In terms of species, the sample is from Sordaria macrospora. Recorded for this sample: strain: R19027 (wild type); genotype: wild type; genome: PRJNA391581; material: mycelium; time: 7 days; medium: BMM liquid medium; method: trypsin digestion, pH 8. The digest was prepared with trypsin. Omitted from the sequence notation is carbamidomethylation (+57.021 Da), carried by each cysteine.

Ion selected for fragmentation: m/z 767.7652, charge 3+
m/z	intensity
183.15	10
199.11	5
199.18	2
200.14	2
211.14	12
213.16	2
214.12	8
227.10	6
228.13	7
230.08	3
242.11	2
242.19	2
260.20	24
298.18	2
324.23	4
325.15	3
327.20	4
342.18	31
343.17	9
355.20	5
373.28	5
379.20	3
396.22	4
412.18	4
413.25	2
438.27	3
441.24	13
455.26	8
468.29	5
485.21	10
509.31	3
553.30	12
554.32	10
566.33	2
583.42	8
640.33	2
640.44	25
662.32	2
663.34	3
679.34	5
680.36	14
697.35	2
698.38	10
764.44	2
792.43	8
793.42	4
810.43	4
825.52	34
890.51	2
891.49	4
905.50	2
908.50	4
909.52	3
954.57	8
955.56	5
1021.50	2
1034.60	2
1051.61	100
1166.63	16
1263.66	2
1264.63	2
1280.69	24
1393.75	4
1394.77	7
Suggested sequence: VNQVLGSPIINDPEGQGPLILK
Assignment confidence: very high, 99%
Formula: C103H173N27O32 | Theoretical neutral mass: 2300.2740 Da | Precursor mass error: -0.1 ppm | Share of listed intensity explained: 82% | Bonds covered: 15 of 21 | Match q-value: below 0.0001 | From protein: DNA-directed RNA polymerase II subunit RPB3 (SMACR_06213, A0A8S8ZRG0) | Species: Sordaria macrospora | Precursor neutral mass: 2300.274 Da | Order taken from the database: V1-N2, G6-S7, P8-I9, G15-Q16, P18-L19, L21-K22
Matched peaks:
260.20	y2 +LK
373.28	y3 +I
583.42	y5 +PL
640.44	y6 +G
825.52	y8 +GQ
954.57	y9 +E
1051.61	y10 +P
1166.63	y11 +D
1280.69	y12 +N
1393.75	y13 +I
214.12	b2 +VN
342.18	b3 +Q
441.24	b4 +V
554.32	b5 +L
698.38	b7 +GS
242.19	y2-H2O
1034.60	y10-NH3
1263.66	y12-NH3
325.15	b3-NH3
680.36	b7-H2O
890.51	b9-H2O
891.49	b9-NH3
413.25	a4
183.15	internal PI-CO
199.11	internal PE-CO
200.14	internal QV-CO
211.14	internal PI
213.16	internal VL
227.10	internal PE
228.13	internal QV
230.08	internal ND
242.11	internal GSP
298.18	internal SPI
324.23	internal PII
355.20	internal LGSP
396.22	internal QGPL
412.18	internal PEGQ
455.26	internal NQVL
553.30	internal PIIND